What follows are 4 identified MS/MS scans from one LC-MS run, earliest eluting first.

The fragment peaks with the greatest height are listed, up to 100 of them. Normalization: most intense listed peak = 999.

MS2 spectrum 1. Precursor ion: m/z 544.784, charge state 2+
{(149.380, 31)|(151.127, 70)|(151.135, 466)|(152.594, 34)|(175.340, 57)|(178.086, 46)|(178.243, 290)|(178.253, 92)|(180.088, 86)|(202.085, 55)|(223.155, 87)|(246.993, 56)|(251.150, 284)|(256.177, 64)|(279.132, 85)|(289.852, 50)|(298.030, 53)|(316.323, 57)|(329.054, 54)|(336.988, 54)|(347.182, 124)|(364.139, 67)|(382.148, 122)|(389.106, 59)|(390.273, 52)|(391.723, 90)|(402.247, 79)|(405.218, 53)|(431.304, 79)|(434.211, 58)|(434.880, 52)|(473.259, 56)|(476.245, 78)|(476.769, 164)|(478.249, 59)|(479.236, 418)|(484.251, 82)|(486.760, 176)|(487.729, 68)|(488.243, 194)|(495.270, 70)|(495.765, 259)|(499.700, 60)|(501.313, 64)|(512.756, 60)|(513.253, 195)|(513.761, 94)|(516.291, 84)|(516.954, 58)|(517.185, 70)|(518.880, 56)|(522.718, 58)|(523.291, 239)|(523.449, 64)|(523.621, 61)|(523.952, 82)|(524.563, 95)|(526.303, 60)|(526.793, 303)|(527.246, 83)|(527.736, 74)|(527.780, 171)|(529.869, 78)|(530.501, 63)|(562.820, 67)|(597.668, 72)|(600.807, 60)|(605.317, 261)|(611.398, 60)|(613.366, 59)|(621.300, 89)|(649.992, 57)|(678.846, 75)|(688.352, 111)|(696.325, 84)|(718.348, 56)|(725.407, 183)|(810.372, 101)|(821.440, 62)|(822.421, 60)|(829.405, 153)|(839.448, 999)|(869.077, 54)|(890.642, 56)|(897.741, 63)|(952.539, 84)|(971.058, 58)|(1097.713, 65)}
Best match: VRHPDSHQL
Chance of being right: 90%
Bonds covered: 5 of 8
Peak annotations:
- y4, 484.251
- y6, 696.325
- b2, 256.177
- b5, 605.317
- b7, 829.405
- b8++, 479.236
- b4-NH3, 473.259
Probably co-isolated: HLNSHVRQV [z=2] - b2 251.150, y3 402.247, y4 501.313, b6 688.352, y6 725.407, y7 839.448

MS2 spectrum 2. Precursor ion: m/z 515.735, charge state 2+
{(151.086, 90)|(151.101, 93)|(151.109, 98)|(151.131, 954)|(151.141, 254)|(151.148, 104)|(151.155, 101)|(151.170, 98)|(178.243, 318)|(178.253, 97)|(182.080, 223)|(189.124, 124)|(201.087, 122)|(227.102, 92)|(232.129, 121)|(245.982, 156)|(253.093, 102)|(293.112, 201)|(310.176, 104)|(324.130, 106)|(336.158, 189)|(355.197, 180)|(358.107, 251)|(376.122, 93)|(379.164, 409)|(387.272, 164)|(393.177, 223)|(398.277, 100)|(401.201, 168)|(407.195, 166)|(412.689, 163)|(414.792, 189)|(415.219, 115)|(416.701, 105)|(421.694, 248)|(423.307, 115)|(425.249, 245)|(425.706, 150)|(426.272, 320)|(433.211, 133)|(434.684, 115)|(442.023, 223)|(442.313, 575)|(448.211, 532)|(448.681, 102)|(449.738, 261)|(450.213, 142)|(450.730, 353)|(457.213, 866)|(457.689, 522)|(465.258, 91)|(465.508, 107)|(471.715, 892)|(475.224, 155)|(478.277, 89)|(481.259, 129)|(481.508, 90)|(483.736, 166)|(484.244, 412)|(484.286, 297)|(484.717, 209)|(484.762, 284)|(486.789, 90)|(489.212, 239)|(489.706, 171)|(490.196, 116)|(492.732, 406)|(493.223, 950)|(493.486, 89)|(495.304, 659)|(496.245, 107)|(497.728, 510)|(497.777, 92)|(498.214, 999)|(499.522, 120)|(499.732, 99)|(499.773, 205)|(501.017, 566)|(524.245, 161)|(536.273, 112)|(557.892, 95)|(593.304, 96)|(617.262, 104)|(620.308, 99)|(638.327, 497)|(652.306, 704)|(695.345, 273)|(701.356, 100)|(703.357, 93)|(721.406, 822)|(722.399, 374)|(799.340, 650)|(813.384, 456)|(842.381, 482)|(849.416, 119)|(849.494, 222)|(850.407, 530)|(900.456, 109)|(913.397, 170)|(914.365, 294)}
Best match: DHASIQM(+15.99)NV
Chance of being right: 90%
Bonds covered: 6 of 8
Peak annotations:
- y2, 232.129
- y3, 379.164
- y5, 620.308
- b2, 253.093
- b3, 324.130
- b5, 524.245
- b6, 652.306
- b7, 799.340
- y4-H2O, 489.212
- y4-NH3, 490.196
- b8-NH3++, 448.681
- parent-CH4SO++, 483.736

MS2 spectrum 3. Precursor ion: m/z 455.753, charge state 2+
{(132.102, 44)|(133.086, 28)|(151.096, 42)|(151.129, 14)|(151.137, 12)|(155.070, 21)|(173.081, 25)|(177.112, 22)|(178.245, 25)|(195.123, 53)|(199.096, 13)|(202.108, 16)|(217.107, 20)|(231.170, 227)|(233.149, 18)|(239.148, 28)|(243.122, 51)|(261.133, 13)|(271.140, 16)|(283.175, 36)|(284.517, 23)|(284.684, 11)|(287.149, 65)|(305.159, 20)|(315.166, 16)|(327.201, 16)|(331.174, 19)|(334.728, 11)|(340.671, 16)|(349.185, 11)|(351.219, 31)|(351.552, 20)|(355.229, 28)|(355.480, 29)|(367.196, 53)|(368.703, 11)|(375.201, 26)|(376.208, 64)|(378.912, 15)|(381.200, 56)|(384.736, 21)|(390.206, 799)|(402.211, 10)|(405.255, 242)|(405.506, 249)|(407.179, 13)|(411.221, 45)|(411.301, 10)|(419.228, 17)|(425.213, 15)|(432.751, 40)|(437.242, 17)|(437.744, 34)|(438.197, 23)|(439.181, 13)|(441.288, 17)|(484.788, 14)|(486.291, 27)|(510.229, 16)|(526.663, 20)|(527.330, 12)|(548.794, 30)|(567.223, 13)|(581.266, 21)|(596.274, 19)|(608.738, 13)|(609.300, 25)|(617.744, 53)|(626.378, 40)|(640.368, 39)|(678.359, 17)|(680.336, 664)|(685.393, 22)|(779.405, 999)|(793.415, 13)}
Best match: SHIGDAVVI
Chance of being right: 99%
Bonds covered: 4 of 8
Peak annotations:
- y1, 132.102
- y2, 231.170
- b5, 510.229
- b6, 581.266
- b7, 680.336
- b7++, 340.671
- b8, 779.405
- b8++, 390.206
- b8-H2O++, 381.200

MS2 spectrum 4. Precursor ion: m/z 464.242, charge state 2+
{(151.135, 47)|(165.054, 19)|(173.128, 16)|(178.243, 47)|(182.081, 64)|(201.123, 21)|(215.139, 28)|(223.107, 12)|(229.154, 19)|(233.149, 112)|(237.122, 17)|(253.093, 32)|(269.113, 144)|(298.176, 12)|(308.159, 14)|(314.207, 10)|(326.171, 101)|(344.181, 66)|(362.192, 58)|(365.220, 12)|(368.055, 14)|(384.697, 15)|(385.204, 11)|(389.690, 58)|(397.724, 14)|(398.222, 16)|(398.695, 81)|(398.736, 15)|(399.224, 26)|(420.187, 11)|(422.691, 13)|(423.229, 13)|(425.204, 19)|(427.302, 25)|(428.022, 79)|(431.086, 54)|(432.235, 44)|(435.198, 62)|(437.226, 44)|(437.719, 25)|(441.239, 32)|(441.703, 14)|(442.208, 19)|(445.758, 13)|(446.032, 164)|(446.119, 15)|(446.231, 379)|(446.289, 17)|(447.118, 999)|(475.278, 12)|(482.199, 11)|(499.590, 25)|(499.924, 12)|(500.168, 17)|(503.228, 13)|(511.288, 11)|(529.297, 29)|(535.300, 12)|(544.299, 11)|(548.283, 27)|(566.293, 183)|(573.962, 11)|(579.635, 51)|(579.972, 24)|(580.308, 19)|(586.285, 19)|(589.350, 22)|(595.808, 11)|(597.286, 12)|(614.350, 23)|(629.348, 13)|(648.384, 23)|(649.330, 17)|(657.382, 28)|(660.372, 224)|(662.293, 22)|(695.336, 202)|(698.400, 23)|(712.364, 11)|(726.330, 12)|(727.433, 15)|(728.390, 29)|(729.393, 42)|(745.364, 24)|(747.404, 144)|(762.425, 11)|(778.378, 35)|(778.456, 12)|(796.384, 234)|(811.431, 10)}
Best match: DHSIIETL
Chance of being right: 99%
Bonds covered: 5 of 7
Peak annotations:
- y2, 233.149
- y3, 362.192
- y4, 475.278
- b2, 253.093
- b5, 566.293
- b6, 695.336
- b7, 796.384
- b7++, 398.695
- y2-H2O, 215.139
- y3-H2O, 344.181
- y6-H2O, 657.382
- y7-H2O++, 397.724
- b4-H2O, 435.198
- b5-H2O, 548.283
- b7-H2O, 778.378
- b7-H2O++, 389.690
- int(SII), 314.207

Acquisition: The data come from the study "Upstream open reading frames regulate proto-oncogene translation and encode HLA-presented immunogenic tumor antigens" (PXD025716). The sample was obtained from Homo sapiens. Experimental condition: material: CD34-enriched hematopoietic progenitor cells from mobilized blood; clinical group: benign (no hematological malignancy); extract: HLA class I peptides (W6/32 immunoaffinity); method: nano-LC-MS/MS, Orbitrap Fusion Lumos, CID, positive. The analysis was done without digesting the sample with a protease. The fragments were produced by CID.